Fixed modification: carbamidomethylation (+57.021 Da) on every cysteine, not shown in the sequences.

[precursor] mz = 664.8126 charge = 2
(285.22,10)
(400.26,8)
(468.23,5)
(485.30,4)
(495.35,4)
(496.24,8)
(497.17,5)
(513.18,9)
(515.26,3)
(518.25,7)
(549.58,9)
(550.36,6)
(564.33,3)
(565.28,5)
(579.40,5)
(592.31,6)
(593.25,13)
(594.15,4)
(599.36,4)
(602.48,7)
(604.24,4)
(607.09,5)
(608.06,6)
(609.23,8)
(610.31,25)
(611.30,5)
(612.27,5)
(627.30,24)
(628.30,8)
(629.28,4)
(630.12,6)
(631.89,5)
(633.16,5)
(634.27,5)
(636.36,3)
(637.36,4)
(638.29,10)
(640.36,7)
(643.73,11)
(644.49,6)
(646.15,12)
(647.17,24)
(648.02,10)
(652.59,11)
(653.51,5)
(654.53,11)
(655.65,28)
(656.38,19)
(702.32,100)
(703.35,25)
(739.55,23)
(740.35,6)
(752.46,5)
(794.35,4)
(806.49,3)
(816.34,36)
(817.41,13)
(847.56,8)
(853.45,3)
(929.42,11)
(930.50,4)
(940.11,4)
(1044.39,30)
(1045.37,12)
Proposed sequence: NGIDLNPSGNDGR - 0.99
Formula: C52H85N19O22; Matched intensity: 57%; Bond coverage: 6 of 12; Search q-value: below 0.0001; Protein match: Neuroglian (A0A8W8M0R5); Order not shown by the fragments: N1-G2, P7-S8, G9-R13
Labelled peaks: b_3 285.22; b_4 400.26; a_5 485.30; b_5-H2O 495.35; b_5-NH3 496.24; b_5 513.18; y_5 518.25; y_11++ 579.40; b_6-H2O 609.23; b_6-NH3 610.31; b_6-NH3 isotope 611.30; b_6 627.30; b_6 isotope 628.30; precursor-H2O++ 655.65; y_7 702.32; y_7 isotope 703.35; b_8-NH3 794.35; y_8 816.34; y_8 isotope 817.41; y_9 929.42; y_9 isotope 930.50; y_10 1044.39; y_10 isotope 1045.37

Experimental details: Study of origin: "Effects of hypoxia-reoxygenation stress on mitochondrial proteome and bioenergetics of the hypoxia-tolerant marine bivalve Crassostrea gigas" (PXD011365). Material from Magallana gigas was analysed. Conditions of this sample: material: gill mitochondria; extract: phosphoprotein-enriched mitochondrial proteins. The peptides come from proteins digested with trypsin. The fragment scans are low resolution (about ±0.5 m/z).